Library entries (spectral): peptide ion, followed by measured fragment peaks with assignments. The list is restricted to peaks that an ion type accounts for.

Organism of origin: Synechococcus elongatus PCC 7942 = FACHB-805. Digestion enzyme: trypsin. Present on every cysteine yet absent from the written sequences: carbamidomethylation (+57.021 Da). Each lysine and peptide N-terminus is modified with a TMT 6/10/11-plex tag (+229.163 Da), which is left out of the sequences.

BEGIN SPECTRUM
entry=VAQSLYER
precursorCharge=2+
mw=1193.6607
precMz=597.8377
#m/z (Th)	abundance %	ion
112.087	7	immonium R-NH3
136.076	18	immonium Y
158.093	7	y1-NH3
175.119	32	y1
230.170	100	cleaved tag
301.243	8	a1
329.238	8	b1
400.275	4	b2
528.334	5	b3
615.367	9	b4
667.343	3	y5
700.459	4	a5
728.450	8	b5
866.436	8	y7
END SPECTRUM
Probability correct: 0.99

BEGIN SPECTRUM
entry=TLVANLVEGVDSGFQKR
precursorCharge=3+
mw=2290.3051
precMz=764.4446
#m/z (Th)	abundance %	ion
112.088	7	immonium R-NH3
120.081	38	immonium F
158.093	8	y1-NH3
175.119	53	y1
230.171	100	cleaved tag
303.223	7	a1
331.219	20	b1
444.303	25	b2
476.283	41	y6++
543.371	25	b3
611.842	10	y9++
614.408	19	b4
728.451	44	b5
841.536	22	b6
940.605	7	b7
951.558	15	y6
1049.561	7	y7-NH3
1066.586	10	y7
1222.676	10	y9
1351.716	16	y10
1450.787	7	y11
END SPECTRUM
Probability correct: 0.99

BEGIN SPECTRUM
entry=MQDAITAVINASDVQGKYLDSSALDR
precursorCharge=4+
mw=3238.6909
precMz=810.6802
#m/z (Th)	abundance %	ion
112.087	5	immonium R-NH3
136.076	28	immonium Y
143.118	6	internal AV-CO
155.082	6	internal TA-H2O
158.093	14	y1-NH3
171.113	7	internal AV
173.092	8	internal TA
175.119	69	y1
186.087	11	internal NA
201.124	7	internal LD-CO
228.135	12	internal IN
229.118	6	internal LD
230.170	61	cleaved tag
272.161	5	internal TAV
299.171	6	internal INA
361.211	7	b1
489.269	6	b2
604.296	59	b3
648.331	52	y6
675.334	100	b4
727.396	16	y11++
760.423	8	a5
763.358	12	y7
788.418	39	b5
791.425	10	y12++
840.960	23	y13++
871.456	34	b6-H2O
876.441	8	y8
889.465	24	b6
898.473	8	y14++
941.990	19	y15++
942.492	44	b7-H2O
960.503	43	b7
977.508	13	y16++
978.010	17	y16++ iso1
1026.019	9	y17-NH3++
1034.528	27	y17++
1039.502	11	y9
1040.512	12	y9 iso1
1059.571	29	b8
1091.073	13	y18++
1091.571	23	y18++ iso1
1453.784	5	y11
1454.788	6	y11 iso1
END SPECTRUM
Probability correct: 0.99

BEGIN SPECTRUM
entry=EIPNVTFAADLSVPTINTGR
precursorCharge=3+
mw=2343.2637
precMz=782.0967
#m/z (Th)	abundance %	ion
120.081	100	immonium F
158.093	7	y1-NH3
169.134	9	internal VP-CO
171.113	7	internal PT-CO
175.119	22	y1
181.097	7	internal PT-H2O
183.113	8	internal VT-H2O
197.129	9	internal VP
199.108	12	internal PT
201.124	10	internal VT
212.103	10	internal PN
216.098	5	internal NT
219.113	10	internal FA
221.129	10	internal TF-CO
229.118	5	internal DL
230.171	41	cleaved tag
249.124	7	internal TF
258.109	7	internal AAD
331.218	5	a1
333.188	5	y3
359.213	22	b1
405.178	7	internal FAAD
430.205	6	y4-NH3
444.302	10	a2
447.231	7	y4
472.297	61	b2
560.315	6	y5
661.362	6	y6
683.393	55	b4
741.388	9	y7-NH3
758.416	94	y7
857.485	14	y8
865.499	38	b6-H2O
883.508	25	b6
944.516	35	y9
1030.580	7	b7
1057.601	12	y10
1243.666	7	y12
1287.678	6	b10
END SPECTRUM
Probability correct: 0.99